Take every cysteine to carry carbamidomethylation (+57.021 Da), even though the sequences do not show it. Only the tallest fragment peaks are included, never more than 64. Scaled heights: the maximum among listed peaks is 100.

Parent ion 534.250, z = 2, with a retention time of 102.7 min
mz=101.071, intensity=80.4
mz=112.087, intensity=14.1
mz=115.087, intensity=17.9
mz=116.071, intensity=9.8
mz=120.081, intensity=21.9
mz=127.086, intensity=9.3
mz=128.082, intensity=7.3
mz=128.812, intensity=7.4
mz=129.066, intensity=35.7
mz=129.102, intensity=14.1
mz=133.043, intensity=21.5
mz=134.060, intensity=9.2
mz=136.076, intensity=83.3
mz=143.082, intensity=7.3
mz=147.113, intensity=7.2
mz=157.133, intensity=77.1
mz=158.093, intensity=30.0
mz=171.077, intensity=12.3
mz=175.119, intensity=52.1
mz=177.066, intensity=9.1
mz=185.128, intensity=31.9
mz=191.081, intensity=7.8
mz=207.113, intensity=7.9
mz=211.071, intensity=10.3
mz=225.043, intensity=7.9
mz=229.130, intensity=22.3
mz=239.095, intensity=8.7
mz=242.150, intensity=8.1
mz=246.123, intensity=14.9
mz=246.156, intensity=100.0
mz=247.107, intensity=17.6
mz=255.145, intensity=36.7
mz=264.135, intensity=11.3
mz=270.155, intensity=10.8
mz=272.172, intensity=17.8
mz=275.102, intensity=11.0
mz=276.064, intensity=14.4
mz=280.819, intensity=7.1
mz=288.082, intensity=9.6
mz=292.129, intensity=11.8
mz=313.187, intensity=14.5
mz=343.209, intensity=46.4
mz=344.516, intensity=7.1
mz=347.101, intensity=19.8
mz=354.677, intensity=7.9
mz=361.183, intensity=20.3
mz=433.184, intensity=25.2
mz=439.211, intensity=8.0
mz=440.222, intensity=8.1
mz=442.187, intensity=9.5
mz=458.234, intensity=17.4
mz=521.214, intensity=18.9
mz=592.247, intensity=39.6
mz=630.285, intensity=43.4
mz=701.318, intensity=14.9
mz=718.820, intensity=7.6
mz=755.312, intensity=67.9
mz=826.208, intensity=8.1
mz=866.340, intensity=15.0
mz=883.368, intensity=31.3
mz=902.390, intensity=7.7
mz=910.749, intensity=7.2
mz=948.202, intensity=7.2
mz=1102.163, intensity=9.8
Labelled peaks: y1 at 175.119; y2 at 246.156; y3 at 361.183; y4 at 521.214; y5 at 592.247; y6 at 755.312; y7 at 883.368; y7++ at 442.187; b2 at 185.128; b3 at 313.187; y1-NH3 at 158.093; y2-NH3 at 229.130; y7-NH3 at 866.340; y7-H2O++ at 433.184; b4-H2O at 458.234; a2 at 157.133; internal LQ at 242.150; internal QY-CO at 264.135; internal CD at 276.064; internal QY at 292.129; internal ACD at 347.101; immonium Q at 101.071; immonium R-NH3 at 112.087; immonium C(cam) at 133.043; immonium Y at 136.076
Best match: ALQYACDAR
ID confidence: 0.99
Mods: only the fixed ones
Molecular formula: C44H70N14O15S
Calculated monoisotopic mass: 1066.4866 Da
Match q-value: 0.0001
Precursor neutral mass: 1066.485 Da
Residues whose order the peaks leave open: A1-L2

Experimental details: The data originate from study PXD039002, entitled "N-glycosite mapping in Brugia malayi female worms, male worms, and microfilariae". Organism(s): Brugia malayi. Recorded for this sample: material: whole worms; time: adult male; treatment: PNGase F deglycosylation in 18O water; extract: total tryptic peptides (no enrichment). Enzyme used for proteolysis: trypsin. The data come from Q Exactive.